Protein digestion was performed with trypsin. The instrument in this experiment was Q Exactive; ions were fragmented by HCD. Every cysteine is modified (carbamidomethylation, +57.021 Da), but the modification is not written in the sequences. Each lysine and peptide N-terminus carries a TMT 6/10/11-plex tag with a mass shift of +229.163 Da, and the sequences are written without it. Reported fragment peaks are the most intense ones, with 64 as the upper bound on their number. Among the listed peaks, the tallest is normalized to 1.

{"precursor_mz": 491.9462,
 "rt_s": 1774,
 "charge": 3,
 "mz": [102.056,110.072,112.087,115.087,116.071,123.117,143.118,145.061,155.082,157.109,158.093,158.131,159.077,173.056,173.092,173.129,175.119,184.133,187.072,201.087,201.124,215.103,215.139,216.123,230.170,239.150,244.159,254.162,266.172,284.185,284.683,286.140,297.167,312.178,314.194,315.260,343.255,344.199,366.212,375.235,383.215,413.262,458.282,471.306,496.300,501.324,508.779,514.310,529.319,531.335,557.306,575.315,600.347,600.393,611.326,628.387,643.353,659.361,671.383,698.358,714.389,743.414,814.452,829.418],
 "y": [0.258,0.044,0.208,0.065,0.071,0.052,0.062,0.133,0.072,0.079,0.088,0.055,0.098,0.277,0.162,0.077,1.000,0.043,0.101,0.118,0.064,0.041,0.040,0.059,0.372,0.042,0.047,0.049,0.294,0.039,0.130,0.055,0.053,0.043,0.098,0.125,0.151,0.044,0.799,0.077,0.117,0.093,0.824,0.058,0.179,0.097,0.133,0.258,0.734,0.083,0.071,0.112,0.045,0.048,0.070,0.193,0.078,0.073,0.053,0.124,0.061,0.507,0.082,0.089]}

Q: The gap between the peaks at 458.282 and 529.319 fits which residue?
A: Difference 71.037, in line with alanine (A) (residue mass 71.037).

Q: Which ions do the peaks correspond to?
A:
175.119,y1
531.335,y4
266.172,y4^2
366.212,y6^2
508.779,y9^2
343.255,b1
458.282,b2
529.319,b3
628.387,b4
743.414,b5
814.452,b6
157.109,y1-18
158.093,y1-17
314.194,y2-17
413.262,y3-17
514.310,y4-17
643.353,y5-17
714.389,y6-17
829.418,y7-17
315.260,a1
501.324,a3
600.393,a4
159.077,int(DA-28)
173.092,int(AE-28)
173.129,int(TV-28)
187.072,int(DA)
201.087,int(AE)
201.124,int(TV)
215.103,int(VD)
286.140,int(DAV)
102.056,immonium E
112.087,immonium R-17
230.170,tag ion

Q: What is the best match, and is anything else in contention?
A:
1) IDAVDAETVRR - 99%

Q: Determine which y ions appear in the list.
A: y1, y4, y6 and y9.

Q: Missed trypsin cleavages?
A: 1, after R10.

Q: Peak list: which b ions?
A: b1, b2, b3, b4, b5 and b6.

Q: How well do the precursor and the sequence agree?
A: m/z (calc) = 491.9456; error = +1.2 ppm.